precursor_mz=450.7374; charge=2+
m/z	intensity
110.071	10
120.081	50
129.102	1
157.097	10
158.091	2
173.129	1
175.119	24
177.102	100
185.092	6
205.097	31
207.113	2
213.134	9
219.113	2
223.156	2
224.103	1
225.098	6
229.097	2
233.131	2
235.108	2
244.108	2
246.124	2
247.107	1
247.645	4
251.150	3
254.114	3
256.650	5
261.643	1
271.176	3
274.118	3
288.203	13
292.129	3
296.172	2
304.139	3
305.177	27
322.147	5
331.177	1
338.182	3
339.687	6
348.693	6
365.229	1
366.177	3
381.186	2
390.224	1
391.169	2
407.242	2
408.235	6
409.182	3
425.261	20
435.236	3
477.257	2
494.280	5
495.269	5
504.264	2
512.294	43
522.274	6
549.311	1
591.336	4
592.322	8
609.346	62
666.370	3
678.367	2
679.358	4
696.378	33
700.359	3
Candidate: GFSPSHLR (99%)
Modifications: none
Measured neutral mass: 899.460 Da
Ion assignments: 177.10 [a2] | 609.35 [y5] | 120.08 [imm F] | 512.29 [y4] | 696.38 [y6] | 205.10 [b2] | 305.18 [y5 2+] | 175.12 [y1] | 425.26 [y3] | 288.20 [y2] | 110.07 [imm H] | 157.10 [internal-SP-CO] | 592.32 [y5-NH3] | 339.69 [y6-H2O 2+] | 185.09 [internal-SP] | 408.24 [y3-NH3] | 225.10 [internal-SH] | 348.69 [y6 2+] | 256.65 [y4 2+] | 494.28 [y4-H2O] | 495.27 [y4-NH3] | 679.36 [y6-NH3] | 247.65 [y4-H2O 2+] | 591.34 [y5-H2O] | 251.15 [internal-HL] | 435.24 [internal-PSHL] | 292.13 [b3] | 409.18 [internal-SPSH] | 274.12 [b3-H2O] | 338.18 [internal-SHL] | 271.18 [y2-NH3] | 296.17 [y5-H2O 2+] | 678.37 [y6-H2O] | 207.11 [internal-FS-CO] | 235.11 [internal-FS] | 223.16 [internal-HL-CO] | 158.09 [y1-NH3]

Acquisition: Conditions of this sample: run type: standard. Precursor fragmentation: HCD. These are synthetic peptides, not a digest.